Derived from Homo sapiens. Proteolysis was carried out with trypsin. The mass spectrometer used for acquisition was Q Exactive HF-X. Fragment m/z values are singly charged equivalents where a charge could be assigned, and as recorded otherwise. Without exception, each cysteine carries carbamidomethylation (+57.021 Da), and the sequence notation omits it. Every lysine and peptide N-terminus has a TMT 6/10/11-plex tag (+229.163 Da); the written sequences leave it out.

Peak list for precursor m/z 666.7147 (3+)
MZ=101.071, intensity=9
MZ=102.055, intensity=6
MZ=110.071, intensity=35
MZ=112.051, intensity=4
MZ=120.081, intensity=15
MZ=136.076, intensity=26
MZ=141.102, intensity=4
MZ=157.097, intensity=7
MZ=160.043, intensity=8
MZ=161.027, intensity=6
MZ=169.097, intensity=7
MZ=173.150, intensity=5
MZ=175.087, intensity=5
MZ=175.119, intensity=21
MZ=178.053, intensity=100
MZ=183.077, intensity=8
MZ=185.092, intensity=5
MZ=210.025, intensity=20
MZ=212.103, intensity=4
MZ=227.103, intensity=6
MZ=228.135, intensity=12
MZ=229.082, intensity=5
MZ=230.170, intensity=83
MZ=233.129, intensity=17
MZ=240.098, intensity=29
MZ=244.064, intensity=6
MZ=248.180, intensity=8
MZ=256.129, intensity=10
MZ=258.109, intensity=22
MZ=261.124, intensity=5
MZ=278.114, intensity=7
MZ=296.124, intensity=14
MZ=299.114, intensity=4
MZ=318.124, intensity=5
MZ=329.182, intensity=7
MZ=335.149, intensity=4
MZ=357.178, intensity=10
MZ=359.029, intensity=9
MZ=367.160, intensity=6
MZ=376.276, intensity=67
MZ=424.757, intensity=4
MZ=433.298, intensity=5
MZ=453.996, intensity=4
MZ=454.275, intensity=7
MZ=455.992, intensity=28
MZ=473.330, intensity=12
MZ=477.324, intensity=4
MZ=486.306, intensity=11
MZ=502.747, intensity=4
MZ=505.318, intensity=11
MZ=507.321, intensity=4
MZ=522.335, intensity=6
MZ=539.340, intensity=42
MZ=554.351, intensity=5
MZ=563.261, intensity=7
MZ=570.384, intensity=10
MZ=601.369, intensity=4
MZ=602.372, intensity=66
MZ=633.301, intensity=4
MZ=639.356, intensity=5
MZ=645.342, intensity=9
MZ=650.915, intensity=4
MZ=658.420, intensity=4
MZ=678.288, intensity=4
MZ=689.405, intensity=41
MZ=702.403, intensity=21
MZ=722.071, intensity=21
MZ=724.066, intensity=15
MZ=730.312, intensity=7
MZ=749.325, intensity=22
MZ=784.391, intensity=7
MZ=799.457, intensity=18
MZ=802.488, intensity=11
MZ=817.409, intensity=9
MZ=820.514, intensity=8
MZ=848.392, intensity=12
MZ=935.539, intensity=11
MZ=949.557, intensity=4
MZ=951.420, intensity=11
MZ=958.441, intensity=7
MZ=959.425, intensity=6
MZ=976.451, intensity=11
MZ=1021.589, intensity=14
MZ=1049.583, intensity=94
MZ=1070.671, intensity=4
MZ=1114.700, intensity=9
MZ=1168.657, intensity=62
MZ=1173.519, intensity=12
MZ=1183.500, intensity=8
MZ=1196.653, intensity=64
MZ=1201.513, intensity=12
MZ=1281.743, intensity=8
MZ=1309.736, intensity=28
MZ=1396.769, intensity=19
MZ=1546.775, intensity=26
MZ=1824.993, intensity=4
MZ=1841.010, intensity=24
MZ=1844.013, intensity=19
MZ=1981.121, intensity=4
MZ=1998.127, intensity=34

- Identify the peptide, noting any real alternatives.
  KCTSNFLSPEK
Probability correct: 99%
Other possibilities: none close

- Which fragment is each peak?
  {"102.055": "imm. E", "120.081": "imm. F", "230.170": "cleaved tag", "376.276": "y1", "424.757": "b3^2", "505.318": "y2", "602.372": "y3", "689.405": "y4", "802.488": "y5", "820.514": "a3", "935.539": "b4", "949.557": "y6", "1021.589": "a5", "1049.583": "b5", "1168.657": "a6", "1196.653": "b6", "1281.743": "a7", "1309.736": "b7", "1396.769": "b8", "1998.127": "precursor"}

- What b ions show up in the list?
  b3, b4, b5, b6, b7 and b8.